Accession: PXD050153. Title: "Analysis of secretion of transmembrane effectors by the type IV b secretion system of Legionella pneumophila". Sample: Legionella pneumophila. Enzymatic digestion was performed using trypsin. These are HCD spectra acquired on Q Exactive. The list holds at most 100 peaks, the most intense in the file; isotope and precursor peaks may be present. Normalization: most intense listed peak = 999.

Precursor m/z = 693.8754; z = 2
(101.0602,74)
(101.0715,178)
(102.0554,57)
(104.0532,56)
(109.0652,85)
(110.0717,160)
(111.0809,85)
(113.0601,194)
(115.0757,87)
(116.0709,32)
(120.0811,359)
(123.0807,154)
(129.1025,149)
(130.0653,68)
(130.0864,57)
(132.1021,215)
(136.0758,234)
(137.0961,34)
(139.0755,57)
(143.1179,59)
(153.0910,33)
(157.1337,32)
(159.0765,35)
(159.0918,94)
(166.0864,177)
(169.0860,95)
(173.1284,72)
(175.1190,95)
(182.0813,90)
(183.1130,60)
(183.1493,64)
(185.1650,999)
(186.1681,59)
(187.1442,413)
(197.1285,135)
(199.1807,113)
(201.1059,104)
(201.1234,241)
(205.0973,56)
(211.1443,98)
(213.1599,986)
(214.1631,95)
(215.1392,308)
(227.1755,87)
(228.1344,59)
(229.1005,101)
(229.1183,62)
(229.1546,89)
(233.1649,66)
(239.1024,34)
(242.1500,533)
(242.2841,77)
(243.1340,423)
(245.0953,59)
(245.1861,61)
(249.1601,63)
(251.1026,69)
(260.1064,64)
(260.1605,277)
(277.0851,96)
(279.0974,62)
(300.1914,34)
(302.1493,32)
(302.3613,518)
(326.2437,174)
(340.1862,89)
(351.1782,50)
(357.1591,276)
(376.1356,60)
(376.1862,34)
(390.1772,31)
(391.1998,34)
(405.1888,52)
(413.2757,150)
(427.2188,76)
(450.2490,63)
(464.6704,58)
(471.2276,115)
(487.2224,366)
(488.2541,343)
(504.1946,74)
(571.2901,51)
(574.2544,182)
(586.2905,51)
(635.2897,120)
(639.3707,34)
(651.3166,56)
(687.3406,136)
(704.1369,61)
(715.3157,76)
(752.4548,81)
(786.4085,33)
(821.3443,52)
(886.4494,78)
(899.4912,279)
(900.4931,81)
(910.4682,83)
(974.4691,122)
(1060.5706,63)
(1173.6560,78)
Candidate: VIISPLEM(ox)PMQL
Match confidence: almost certain
Alternative assignments: none
PTMs: oxidation on M8 | Theoretical neutral mass: 1385.7298 Da | Share of listed intensity explained: 48% | Backbone bonds with an ion: 8 of 11 | Termini: one end was not made by the enzyme | Order taken from the database: V1-I2, P5-E7
Labelled peaks: 101.07: immonium Q, 102.06: immonium E, 104.05: immonium M, 132.10: y1, 185.17: a2, 186.17: a2 isotope, 213.16: b2, 214.16: b2 isotope, 242.15: y2-18, 243.13: y2-17, 260.16: y2, 326.24: b3, 340.19: int(PLE), 357.16: int(PMQ), 376.14: int(M(ox)PM), 391.20: y3, 413.28: b4, 427.22: int(SPLE), 471.23: y4-17, 487.22: int(PLEM(ox)), 488.25: y4, 504.19: int(M(ox)PMQ), 571.29: y5-64, 635.29: y5, 715.32: int(PLEM(ox)PM), 752.45: b7, 899.49: b8, 900.49: b8 isotope, 910.47: y8-64, 974.47: y8